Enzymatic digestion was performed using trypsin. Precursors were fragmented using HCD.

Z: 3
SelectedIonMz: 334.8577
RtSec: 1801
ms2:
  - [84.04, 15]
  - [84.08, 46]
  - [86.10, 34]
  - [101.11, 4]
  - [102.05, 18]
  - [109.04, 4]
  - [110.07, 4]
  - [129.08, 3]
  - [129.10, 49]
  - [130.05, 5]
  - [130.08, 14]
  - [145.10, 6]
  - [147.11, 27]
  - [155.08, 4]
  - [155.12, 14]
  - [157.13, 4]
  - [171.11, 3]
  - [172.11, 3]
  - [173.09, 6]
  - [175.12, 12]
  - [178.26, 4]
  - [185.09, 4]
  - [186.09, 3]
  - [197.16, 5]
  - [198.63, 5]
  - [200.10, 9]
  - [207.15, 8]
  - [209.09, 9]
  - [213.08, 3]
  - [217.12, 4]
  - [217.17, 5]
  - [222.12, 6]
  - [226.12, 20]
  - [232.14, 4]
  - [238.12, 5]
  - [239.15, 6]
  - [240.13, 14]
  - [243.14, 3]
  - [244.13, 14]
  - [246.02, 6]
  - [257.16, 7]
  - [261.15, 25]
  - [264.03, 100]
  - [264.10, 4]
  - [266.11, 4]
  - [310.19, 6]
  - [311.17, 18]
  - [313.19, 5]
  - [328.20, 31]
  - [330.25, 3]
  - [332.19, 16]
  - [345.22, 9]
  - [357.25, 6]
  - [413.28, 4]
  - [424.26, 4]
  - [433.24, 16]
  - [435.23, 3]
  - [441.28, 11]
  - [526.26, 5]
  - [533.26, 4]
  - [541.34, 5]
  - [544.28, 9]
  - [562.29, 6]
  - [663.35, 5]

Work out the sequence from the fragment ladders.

Taking the precursor at m/z 334.8577 with its charge of 3+, we get a neutral mass of 1001.551 Da.

Beginning at water plus a proton (19.018), read the y ions from the C-terminus:
y1 147.11: +128.09 = K
y2 261.15: +114.04 = N
y3 332.19: +71.04 = A
y4 433.24: +101.05 = T
From the last y ion to the whole peptide (MH+): 569.32 = an open gap

b ladder, starting at 1.007 for a proton, read from the N-terminus:
b2 257.16: +256.15 = a gap consistent with K + Q
b3 328.20: +71.04 = A
b4 441.28: +113.08 = L/I

Between the cleavages of b 441.28 and y 433.24, by the precursor mass: 129.05 = E

Reading, N- to C-terminus: [256.15]ALETANK (unresolved stretches are given as masses). Read L as L or I.

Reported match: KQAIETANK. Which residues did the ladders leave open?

The gap of 256.15 is KQ, calculated 256.154.
Whole peptide: calculated 1001.551 Da, measured 1001.551.

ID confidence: 0.99
Peaks accounted for: 147.11 = y1, 261.15 = y2, 332.19 = y3, 433.24 = y4, 217.12 = y4²⁺, 257.16 = b2, 129.08 = b2²⁺, 328.20 = b3, 441.28 = b4, 129.10 = y1-H2O, 130.08 = y1-NH3, 243.14 = y2-H2O, 244.13 = y2-NH3, 544.28 = y5-H2O, 239.15 = b2-H2O, 240.13 = b2-NH3, 310.19 = b3-H2O, 311.17 = b3-NH3, 424.26 = b4-NH3, 101.11 = a1, 313.19 = int. QAI, 84.04 = imm(E-H2O), 84.08 = imm(K-NH3), 86.10 = imm(L/I), 102.05 = imm(E)